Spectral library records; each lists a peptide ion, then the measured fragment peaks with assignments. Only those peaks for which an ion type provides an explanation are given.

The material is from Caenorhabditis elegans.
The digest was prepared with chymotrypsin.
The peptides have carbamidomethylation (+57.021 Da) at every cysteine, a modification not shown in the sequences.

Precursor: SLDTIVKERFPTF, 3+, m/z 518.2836
BEGIN PEAKS
166.086 | 90 "y1"
171.113 | 17 "int PT-28"
173.129 | 999 "a2"
187.144 | 89 "int TI-28"
189.087 | 51 "int DT-28"
199.072 | 36 "int DT-18"
199.108 | 34 "int PT"
201.124 | 128 "b2"
215.139 | 36 "int TI"
217.082 | 133 "int DT"
228.171 | 19 "int VK"
229.119 | 24 "int LD"
267.135 | 25 "y2"
312.156 | 226 "int LDT-18"
316.152 | 25 "b3"
330.166 | 110 "int LDT"
364.187 | 66 "y3"
399.189 | 16 "b4-18"
414.246 | 20 "int KER"
417.198 | 25 "b4"
454.240 | 22 "y7-17^2"
511.257 | 15 "y4"
513.314 | 20 "int VKER"
733.407 | 26 "y12^2"
778.390 | 27 "y6-18"
796.400 | 257 "y6"
906.481 | 28 "y7-18"
924.495 | 609 "y7"
1005.554 | 57 "y8-18"
1023.564 | 545 "y8"
1136.646 | 80 "y9"
1237.696 | 64 "y10"
1352.723 | 153 "y11"
END PEAKS
Est. probability: 99%

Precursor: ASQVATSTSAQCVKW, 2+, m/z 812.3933
BEGIN PEAKS
141.066 | 128 "b2-18"
159.076 | 191 "b2"
171.113 | 130 "int VA"
198.087 | 151 "int SQ-18"
200.139 | 236 "int QV-28"
205.098 | 120 "y1"
216.098 | 347 "int SQ"
228.135 | 173 "int QV"
228.170 | 117 "int VK"
232.112 | 94 "int CV-28"
260.107 | 250 "int CV"
269.125 | 779 "b3-18"
287.135 | 957 "b3"
297.157 | 128 "int SQV-18"
315.167 | 96 "int SQV"
333.193 | 739 "y2"
358.209 | 201 "a4"
368.194 | 271 "b4-18"
386.204 | 422 "b4"
432.261 | 101 "y3"
447.166 | 128 "int SAQC"
457.242 | 128 "b5"
516.260 | 96 "int QCVK"
592.292 | 451 "y4"
720.350 | 170 "y5"
878.422 | 315 "y7"
979.469 | 203 "y8"
1066.500 | 421 "y9"
1167.547 | 926 "y10"
1220.575 | 229 "y11-18"
1238.584 | 999 "y11"
1337.654 | 236 "y12"
END PEAKS
Est. probability: 99%

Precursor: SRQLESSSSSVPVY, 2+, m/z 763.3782
BEGIN PEAKS
136.076 | 29 "Imm-Y"
182.081 | 35 "y1"
281.150 | 63 "y2"
378.203 | 265 "y3"
429.210 | 27 "b8-18^2"
485.284 | 22 "b4"
614.327 | 73 "b5"
701.357 | 31 "b6"
788.392 | 40 "b7"
857.411 | 20 "b8-18"
875.424 | 33 "b8"
934.462 | 26 "a9"
944.443 | 36 "b9-18"
962.459 | 21 "b9"
1021.492 | 161 "a10"
1031.475 | 176 "b10-18"
1049.485 | 330 "b10"
1120.558 | 999 "a11"
1130.549 | 39 "b11-18"
1148.553 | 380 "b11"
END PEAKS
Est. probability: 99%

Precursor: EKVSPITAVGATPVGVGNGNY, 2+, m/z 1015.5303
BEGIN PEAKS
182.081 | 255 "y1"
229.093 | 271 "int GNG"
240.134 | 677 "b2-18"
254.150 | 687 "int PVG"
296.125 | 354 "y2"
339.203 | 494 "b3-18"
353.146 | 284 "y3"
353.219 | 341 "int PVGV"
357.214 | 416 "b3"
383.229 | 803 "int PITA"
426.236 | 629 "b4-18"
444.246 | 405 "b4"
482.297 | 420 "int PITAV"
524.211 | 283 "y5"
636.373 | 333 "b6-18"
654.380 | 352 "b6"
680.300 | 483 "y7"
755.427 | 277 "b7"
808.456 | 380 "b8-18"
826.468 | 452 "b8"
859.402 | 616 "y9-17"
876.422 | 999 "y9"
907.520 | 356 "b9-18"
925.535 | 530 "b9"
964.555 | 251 "b10-18"
1035.583 | 302 "b11-18"
1053.596 | 349 "b11"
1136.634 | 511 "b12-18"
1154.639 | 506 "b12"
END PEAKS
Est. probability: 99%

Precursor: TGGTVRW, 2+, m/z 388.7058
BEGIN PEAKS
131.082 | 414 "a2"
159.076 | 457 "b2"
159.092 | 86 "Imm-W"
198.088 | 98 "b3-18"
205.097 | 76 "y1"
216.098 | 185 "b3"
258.145 | 73 "int GTV"
344.172 | 353 "y2-17"
361.199 | 205 "y2"
414.245 | 113 "int GTVR"
460.267 | 287 "y3"
561.315 | 201 "y4"
600.326 | 221 "y5-18"
618.336 | 568 "y5"
657.347 | 159 "y6-18"
675.358 | 999 "y6"
END PEAKS
Est. probability: 99%